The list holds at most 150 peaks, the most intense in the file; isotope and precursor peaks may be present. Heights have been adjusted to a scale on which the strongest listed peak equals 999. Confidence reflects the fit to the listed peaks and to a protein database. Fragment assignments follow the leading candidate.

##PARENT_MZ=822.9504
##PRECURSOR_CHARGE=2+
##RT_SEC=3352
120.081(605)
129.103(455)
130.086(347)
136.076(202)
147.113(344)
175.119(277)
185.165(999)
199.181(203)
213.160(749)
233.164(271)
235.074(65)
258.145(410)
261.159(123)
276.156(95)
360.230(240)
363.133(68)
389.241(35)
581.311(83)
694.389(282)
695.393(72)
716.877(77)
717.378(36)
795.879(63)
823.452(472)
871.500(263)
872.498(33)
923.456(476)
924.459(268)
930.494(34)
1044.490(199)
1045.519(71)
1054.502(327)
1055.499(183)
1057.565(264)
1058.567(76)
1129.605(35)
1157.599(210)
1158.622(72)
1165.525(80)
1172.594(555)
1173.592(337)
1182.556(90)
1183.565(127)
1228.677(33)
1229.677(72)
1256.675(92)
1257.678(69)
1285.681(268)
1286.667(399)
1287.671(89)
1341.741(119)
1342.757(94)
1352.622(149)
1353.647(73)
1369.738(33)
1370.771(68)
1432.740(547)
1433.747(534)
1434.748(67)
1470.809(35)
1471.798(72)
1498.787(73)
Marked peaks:
y1 +K: 147.113
y2 +E: 276.156
y3 +L: 389.241
y8: 871.500
y10 +AD: 1057.565
y11 +D: 1172.594
y12 +I: 1285.681
y13 +F: 1432.740
y13 2+: 716.877
b2 +VI: 213.160
b3 +F: 360.230
b12: 1256.675
b13 +L: 1369.738
b14 +E: 1498.787
y1-H2O: 129.103
y1-NH3: 130.086
y2-H2O: 258.145
a2: 185.165
a12: 1228.677
internal-IF-CO: 233.164
internal-IF: 261.159
imm F: 120.081
y13 2+ 13C: 717.378
y8 13C: 872.498
y10 13C: 1058.567
y11 13C: 1173.592
b12 13C: 1257.678
y13 13C: 1433.747
y13 13C2: 1434.748
Call: VIFIDADRPSAALEK
Probability: 99%
Theoretical neutral mass: 1643.8883 Da
Mass error: -1.2 ppm
Bonds covered: 8 of 14

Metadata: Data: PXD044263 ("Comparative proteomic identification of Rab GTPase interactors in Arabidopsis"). Sample: Arabidopsis thaliana. Conditions of this sample: strain: Col-0; material: roots; treatment: naphthyl acetic acid; dose: 5 µM; time: 3 days after treatment (17 days growth); medium: 0.3x Murashige and Skoog, 1% sucrose, liquid; extract: anti-GFP co-immunoprecipitation of crosslinked microsomes. Protein digestion was performed with trypsin. Instrument of acquisition: Q Exactive.